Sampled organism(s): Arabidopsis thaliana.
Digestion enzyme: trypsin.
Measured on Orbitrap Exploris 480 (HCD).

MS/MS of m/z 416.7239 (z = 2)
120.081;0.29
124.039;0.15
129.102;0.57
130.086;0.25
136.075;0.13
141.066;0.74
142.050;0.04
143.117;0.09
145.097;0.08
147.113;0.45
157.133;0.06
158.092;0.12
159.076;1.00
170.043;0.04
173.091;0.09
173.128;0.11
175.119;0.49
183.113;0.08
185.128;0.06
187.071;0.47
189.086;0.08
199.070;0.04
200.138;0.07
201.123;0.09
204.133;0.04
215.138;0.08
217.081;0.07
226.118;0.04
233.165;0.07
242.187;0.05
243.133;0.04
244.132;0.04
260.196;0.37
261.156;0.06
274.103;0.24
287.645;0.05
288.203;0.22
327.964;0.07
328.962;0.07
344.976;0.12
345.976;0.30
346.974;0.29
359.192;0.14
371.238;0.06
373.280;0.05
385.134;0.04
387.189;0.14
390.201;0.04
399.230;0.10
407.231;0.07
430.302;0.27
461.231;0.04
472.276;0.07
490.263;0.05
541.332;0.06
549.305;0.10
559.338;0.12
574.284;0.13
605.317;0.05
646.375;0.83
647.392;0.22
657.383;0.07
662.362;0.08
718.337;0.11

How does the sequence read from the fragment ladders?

The uncharged mass of the precursor at m/z 416.7239 (2+) is 831.433 Da.

y-ion series, C-terminus onward, starting at 19.018 (water plus a proton):
y1 147.113: +128.095 = K
y2 260.196: +113.083 = L/I
y3 373.280: +113.084 = L/I
y4 430.302: +57.022 = G
y5 559.338: +129.036 = E
y6 646.375: +87.037 = S
Beyond the last y ion, up to the whole peptide (MH+): 186.07 = a gap (could be W, or A + D, or E + G, in either order)

b series from the N-terminal end, starting value H+ (1.007):
b? 187.071: +186.064 = a gap (could be W, or A + D, or E + G, in either order)
b? 274.103: +87.032 = S

These singly charged ions give only part of the sequence: <gap 186.064>SEGLLK. I and L are not distinguished.

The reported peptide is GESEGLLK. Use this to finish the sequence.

186.064 = GE (calculated 186.064)
Its calculated mass is 831.434 Da, and the precursor gives 831.433.

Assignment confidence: 99%
Ions assigned: 159.076: a2, 646.375: y6, 129.102: y1-H2O, 187.071: b2, 147.113: y1, 260.196: y2, 430.302: y4, 130.086: y1-NH3, 274.103: b3, 387.189: internal-SEGL, 559.338: y5, 541.332: y5-H2O, 373.280: y3, 242.187: y2-H2O, 385.134: b4-H2O